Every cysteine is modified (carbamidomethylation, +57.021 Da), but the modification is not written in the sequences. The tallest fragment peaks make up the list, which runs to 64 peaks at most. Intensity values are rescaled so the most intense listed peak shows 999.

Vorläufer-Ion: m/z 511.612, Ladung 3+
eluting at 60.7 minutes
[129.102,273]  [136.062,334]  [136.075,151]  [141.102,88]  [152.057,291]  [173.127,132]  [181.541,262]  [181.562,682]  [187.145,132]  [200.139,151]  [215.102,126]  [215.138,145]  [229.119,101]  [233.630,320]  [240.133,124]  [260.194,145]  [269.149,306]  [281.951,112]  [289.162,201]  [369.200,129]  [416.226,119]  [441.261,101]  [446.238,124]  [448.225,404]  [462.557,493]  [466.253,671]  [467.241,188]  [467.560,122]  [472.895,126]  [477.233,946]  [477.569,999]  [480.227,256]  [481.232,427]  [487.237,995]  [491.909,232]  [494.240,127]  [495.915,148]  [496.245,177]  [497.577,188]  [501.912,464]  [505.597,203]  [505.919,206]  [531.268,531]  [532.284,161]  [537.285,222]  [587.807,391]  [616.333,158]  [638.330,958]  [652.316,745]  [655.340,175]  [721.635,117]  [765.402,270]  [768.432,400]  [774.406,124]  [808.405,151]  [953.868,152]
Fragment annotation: 136.075 is Imm-Y; 233.630 is y4++; 269.149 is y5++; 369.200 is y3; 441.261 is b7++; 466.253 is y4; 537.285 is y5; 652.316 is y6; 655.340 is b5; 765.402 is y7; 768.432 is b6
Possible identities:
1. KYYVTIIDAPGHR (99%)
Mods: none; Monoisotopic mass: 1531.8147 Da; Explained intensity: 21%; Bonds covered: 6 of 12; Protein's organism: Mus musculus; Measured neutral mass: 1531.814 Da; Termini: one end was not made by the enzyme

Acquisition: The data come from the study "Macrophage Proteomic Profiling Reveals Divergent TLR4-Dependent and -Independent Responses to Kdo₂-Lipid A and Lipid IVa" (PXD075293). The sample was taken from Mus musculus. Sample conditions: strain: immortalized bone-marrow-derived macrophages (iBMDM); material: cells; genotype: AOAH knockout; treatment: Pam3CSK4 priming then transfected Kdo2-lipid A (double stimulation); time: 6 h priming then 24 h transfection. Peptides were generated by digestion with trypsin. The instrument in this experiment was LTQ Orbitrap Elite; ions were fragmented by HCD.